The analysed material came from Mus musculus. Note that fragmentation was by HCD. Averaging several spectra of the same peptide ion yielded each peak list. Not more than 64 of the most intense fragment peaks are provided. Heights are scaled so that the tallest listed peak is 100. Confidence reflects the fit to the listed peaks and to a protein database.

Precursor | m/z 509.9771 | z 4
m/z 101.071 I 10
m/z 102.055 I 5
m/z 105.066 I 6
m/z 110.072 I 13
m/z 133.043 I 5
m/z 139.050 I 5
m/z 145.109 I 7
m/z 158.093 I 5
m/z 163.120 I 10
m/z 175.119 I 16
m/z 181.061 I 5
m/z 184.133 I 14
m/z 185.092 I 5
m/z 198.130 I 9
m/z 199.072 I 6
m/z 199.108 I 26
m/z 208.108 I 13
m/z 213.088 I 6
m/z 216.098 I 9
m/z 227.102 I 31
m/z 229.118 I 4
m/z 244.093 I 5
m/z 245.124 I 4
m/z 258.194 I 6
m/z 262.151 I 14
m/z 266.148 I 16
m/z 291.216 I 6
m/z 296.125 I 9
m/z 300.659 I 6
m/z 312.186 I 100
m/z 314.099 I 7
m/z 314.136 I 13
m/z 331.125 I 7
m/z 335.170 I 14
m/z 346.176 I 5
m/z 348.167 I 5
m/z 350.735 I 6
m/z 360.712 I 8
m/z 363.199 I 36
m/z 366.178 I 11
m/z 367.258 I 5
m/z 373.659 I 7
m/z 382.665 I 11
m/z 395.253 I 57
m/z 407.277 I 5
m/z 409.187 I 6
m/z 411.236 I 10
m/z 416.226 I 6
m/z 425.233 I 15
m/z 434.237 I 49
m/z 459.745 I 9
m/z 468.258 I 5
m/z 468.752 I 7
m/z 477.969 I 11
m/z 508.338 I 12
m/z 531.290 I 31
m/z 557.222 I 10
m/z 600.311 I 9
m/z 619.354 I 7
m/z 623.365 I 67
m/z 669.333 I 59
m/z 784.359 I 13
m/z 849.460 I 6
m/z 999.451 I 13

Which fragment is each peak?
175.119 (y1), 262.151 (y2), 363.199 (y3), 434.237 (y4), 531.290 (y5), 266.148 (y5^2), 258.194 (b1), 395.253 (b2), 198.130 (b2^2), 508.338 (b3), 623.365 (b4), 312.186 (b4^2), 360.712 (b5^2), 849.460 (b6), 425.233 (b6^2), 468.752 (b7^2), 158.093 (y1-NH3), 245.124 (y2-NH3), 346.176 (y3-NH3), 416.226 (y4-H2O), 600.311 (y6-H3PO4), 300.659 (y6-H3PO4^2), 459.745 (b7-H2O^2), 367.258 (a2), 185.092 (int. DP-CO), 199.108 (int. PE-CO), 213.088 (int. DP), 216.098 (int. SQ), 227.102 (int. PE), 229.118 (int. ID), 244.093 (int. QD), 296.125 (int. PES-H2O), 314.136 (int. PES), 331.125 (int. SQD), 366.178 (int. HID), 557.222 (int. PESQD), 101.071 (Imm-Q), 102.055 (Imm-E), 110.072 (Imm-H), 133.043 (Imm-C(cam)), 145.109 (whole tag)

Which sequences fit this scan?
#1 [iTRAQ4plex]-IHIDPESQDC[Carbamidomethyl]S[Phospho]PATSR, probability 95%